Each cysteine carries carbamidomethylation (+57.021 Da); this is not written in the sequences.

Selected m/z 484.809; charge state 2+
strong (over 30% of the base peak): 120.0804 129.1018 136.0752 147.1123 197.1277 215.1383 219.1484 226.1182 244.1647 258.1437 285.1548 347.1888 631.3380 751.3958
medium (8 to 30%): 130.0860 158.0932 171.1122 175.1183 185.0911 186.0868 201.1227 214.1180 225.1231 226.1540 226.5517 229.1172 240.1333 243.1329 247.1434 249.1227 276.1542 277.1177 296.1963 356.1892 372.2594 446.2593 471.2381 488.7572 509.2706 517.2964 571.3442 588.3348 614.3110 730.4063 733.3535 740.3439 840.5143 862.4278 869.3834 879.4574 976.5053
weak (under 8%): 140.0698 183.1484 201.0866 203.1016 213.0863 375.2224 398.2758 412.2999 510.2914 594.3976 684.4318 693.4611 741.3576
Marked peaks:
147.1123	y1 +K
276.1542	y2 +E
375.2224	y3 +V
571.3442	y5 +PV
684.4318	y6 +L
840.5143	y8 +GV
398.2758	b4
594.3976	b6 +PV
693.4611	b7 +V
129.1018	y1-18
130.0860	y1-17
258.1437	y2-18
First choice: KGVLPVVEK
How sure: 99%
Chemical formula: C45H81N11O12
Calculated mass: 967.6066 Da
Bonds covered: 6 of 8
Protein: Phosphoenolpyruvate carboxykinase (Ferpe_0968, H9UC35)
Protein positions: 207-215
Stretches of unproven order: G2-V3, P5-V6
Apparently also in the isolation window: VFETPQYSEKPK (3+), giving y2 244.1647, b2 247.1434, y3 372.2594, y5 588.3348, y6 751.3958, y7 879.4574, y8 976.5053

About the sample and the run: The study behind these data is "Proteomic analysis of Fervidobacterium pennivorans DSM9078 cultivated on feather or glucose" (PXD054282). Species sampled: Fervidobacterium pennivorans DSM 9078. The study asks which enzymes the thermophilic anaerobe Fervidobacterium pennivorans DSM 9078 uses to degrade chicken feather keratin. Cells were grown with feather or glucose as the sole carbon source, and both the cellular proteome and the exoproteome were analysed by label-free shotgun proteomics. The protein sample was treated with trypsin for digestion. Run on Orbitrap Exploris 480.